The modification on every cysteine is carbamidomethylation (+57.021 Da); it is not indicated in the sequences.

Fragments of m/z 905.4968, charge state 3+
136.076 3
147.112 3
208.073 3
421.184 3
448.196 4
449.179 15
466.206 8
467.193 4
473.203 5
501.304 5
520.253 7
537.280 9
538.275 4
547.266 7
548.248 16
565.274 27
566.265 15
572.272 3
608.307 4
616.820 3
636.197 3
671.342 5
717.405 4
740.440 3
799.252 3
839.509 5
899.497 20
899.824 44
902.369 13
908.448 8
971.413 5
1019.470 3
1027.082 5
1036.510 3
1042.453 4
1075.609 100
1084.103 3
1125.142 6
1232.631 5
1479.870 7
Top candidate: QAEHVPPYDVVPSMRPVVLVGPSLK - high, 90%
Chemical formula: C124H200N32O34S
Theoretical neutral mass: 2713.4625 Da
Precursor mass error: +2.2 ppm
Matched intensity: 76%
Species: Homo sapiens
Neutral mass: 2713.469 Da
Residues the ladder does not order: Q1-H4, P7-D9, P12-V20, G21-L24
What each peak is:
147.112,y1
501.304,y5
1479.870,y14
740.440,y14++
839.509,y16++
1027.082,y19++
1075.609,y20++
1125.142,y21++
466.206,b4
565.274,b5
448.196,b4-H2O
449.179,b4-NH3
547.266,b5-H2O
548.248,b5-NH3
1019.470,b9-H2O
537.280,a5
899.497,parent-H2O+++
899.824,parent-NH3+++
473.203,int(PPYD)
572.272,int(PPYDV)
671.342,int(PPYDVV)
136.076,imm Y

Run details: Material from Homo sapiens was analysed. Protease: trypsin. Fragmentation was carried out by HCD.